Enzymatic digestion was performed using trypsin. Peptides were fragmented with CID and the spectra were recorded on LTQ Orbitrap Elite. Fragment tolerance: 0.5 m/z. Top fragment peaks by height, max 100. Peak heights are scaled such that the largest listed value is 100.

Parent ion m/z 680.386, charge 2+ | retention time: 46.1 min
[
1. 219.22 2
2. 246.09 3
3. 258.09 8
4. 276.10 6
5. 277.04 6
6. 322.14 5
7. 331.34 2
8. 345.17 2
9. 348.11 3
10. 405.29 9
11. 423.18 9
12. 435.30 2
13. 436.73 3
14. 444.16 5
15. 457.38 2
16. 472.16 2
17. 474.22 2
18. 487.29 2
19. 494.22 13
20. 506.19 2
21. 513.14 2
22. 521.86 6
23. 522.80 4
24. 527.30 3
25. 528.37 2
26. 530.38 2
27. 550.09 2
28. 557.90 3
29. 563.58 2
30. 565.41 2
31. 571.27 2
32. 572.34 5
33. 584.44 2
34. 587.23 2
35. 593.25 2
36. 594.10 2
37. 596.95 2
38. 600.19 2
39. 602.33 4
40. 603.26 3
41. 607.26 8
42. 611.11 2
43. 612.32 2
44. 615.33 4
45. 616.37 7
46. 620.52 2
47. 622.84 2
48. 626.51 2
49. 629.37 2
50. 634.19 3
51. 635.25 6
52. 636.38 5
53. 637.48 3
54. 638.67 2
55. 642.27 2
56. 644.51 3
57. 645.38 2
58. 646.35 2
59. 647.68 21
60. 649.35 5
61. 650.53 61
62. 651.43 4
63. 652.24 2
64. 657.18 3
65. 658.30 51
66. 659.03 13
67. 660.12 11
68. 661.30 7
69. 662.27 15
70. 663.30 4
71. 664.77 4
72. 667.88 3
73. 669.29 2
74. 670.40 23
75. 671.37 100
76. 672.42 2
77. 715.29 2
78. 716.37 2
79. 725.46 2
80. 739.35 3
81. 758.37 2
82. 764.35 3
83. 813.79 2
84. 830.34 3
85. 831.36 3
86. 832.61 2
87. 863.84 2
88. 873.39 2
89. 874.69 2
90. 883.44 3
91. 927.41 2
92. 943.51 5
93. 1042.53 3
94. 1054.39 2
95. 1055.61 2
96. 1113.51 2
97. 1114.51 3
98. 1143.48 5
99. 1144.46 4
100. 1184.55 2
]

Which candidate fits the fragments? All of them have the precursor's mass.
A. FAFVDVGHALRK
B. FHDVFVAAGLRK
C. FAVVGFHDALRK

FAVVGFHDALRK (C). Matched ions (b and y): 6 for A, 4 for B and 15 for C.

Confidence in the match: 0.99
Assignments:
- 671.37: prec-H2O^2
- 943.51: y(8)
- 602.33: y(5)
- 739.35: y(6)
- 1042.53: y(9)
- 487.29: y(4)
- 873.39: b(8)
- 219.22: b(2)
- 584.44: y(5)-H2O